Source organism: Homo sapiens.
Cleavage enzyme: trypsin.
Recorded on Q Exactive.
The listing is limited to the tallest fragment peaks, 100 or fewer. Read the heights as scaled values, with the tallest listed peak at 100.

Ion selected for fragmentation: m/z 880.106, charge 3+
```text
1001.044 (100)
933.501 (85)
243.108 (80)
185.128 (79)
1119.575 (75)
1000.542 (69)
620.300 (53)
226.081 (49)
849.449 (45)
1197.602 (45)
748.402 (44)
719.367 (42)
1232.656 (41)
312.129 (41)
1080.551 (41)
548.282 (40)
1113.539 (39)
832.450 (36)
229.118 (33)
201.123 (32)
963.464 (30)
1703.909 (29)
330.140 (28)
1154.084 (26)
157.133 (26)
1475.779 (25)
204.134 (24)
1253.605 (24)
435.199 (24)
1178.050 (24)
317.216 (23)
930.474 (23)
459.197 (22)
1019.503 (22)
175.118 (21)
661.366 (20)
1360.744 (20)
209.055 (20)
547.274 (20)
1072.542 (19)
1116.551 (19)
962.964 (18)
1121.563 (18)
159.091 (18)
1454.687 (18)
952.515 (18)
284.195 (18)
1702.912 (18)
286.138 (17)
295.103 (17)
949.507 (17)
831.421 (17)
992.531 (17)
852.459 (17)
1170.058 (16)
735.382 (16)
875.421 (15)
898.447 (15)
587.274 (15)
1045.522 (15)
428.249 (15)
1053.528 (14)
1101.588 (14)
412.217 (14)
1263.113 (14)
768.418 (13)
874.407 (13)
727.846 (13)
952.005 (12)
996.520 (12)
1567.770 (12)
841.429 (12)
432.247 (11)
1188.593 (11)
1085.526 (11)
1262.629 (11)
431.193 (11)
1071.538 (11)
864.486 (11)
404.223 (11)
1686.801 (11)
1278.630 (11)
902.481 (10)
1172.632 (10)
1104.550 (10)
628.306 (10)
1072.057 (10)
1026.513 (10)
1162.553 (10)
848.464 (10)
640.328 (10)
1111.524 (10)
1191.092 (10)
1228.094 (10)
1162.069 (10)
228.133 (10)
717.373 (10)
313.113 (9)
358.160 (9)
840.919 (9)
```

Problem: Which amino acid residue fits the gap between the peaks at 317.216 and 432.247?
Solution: The interval measures 115.031 and matches aspartate (D), residue mass 115.027.

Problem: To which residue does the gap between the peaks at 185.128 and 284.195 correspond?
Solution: The residue mass of valine (V) is 99.068, which matches the gap of 99.067.

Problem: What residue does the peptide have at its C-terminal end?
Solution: That is lysine (K).

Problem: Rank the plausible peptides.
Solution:
1. LAVEGMLEDLINSHADVNAVDDLGK (0.99)

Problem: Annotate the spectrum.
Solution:
157.133 → a2
185.128 → b2
204.134 → y2
284.195 → b3
286.138 → internal-VEG
317.216 → y3
358.160 → internal-LED
428.249 → internal-LINS
431.193 → internal-EGML
432.247 → y4
547.274 → y5
717.373 → y7
727.846 → y14++
831.421 → y8
840.919 → y16++
898.447 → y17++
930.474 → y9
962.964 → y18++
963.464 → y18++ 13C
1019.503 → y19++
1045.522 → y10
1053.528 → b10-H2O
1071.538 → b10
1104.550 → y21-H2O++
1113.539 → y21++
1116.551 → y11
1178.050 → y22++
1253.605 → y12
1263.113 → y24++
1454.687 → y14
1567.770 → y15